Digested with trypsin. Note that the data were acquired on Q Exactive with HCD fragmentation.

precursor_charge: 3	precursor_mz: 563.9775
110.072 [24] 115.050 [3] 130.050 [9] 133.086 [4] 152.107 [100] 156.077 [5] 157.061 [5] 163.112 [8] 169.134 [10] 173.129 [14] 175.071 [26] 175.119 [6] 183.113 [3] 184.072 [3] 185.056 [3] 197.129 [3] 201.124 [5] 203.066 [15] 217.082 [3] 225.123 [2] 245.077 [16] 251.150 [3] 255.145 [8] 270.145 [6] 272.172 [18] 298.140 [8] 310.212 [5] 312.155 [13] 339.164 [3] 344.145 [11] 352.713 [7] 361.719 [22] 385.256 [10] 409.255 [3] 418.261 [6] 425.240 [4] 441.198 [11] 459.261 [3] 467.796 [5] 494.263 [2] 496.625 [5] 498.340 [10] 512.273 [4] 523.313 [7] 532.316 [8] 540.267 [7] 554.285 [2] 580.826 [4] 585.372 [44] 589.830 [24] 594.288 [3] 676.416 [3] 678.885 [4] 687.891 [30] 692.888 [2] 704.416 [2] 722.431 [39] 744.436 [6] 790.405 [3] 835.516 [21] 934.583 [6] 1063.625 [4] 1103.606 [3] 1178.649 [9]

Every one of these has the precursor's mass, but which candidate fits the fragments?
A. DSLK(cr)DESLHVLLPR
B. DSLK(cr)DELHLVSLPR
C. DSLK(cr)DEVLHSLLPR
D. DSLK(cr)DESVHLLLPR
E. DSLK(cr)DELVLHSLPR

C
Ion types: b and y; matched: 14 for A, 13 for B, 19 for C, 14 for D and 15 for E.

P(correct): 0.99
Assigned peaks: [(585.372, "y5"), (722.431, "y6"), (687.891, "y11++"), (175.071, "a2"), (589.830, "y10++"), (110.072, "imm H"), (361.719, "y6++"), (835.516, "y7"), (272.172, "y2"), (245.077, "int DE"), (203.066, "b2"), (173.129, "int SL-CO"), (312.155, "int K(cr)D"), (441.198, "int K(cr)DE"), (344.145, "int DEV"), (385.256, "y3"), (498.340, "y4"), (1178.649, "y10"), (255.145, "y2-NH3"), (298.140, "b3-H2O"), (532.316, "y9++"), (540.267, "int K(cr)DEV"), (523.313, "y9-H2O++"), (352.713, "y6-H2O++"), (175.119, "y1"), (934.583, "y8"), (744.436, "y12++"), (418.261, "y7++"), (310.212, "int LK(cr)"), (467.796, "y8++"), (496.625, "y12+++"), (201.124, "int SL"), (1063.625, "y9"), (580.826, "y10-H2O++"), (512.273, "b4"), (678.885, "y11-H2O++"), (425.240, "int LK(cr)D"), (217.082, "int DE-CO"), (185.056, "b2-H2O"), (251.150, "int LH"), (409.255, "y7-H2O++"), (183.113, "int SL-H2O"), (494.263, "b4-H2O"), (704.416, "y6-H2O"), (554.285, "int LK(cr)DE")]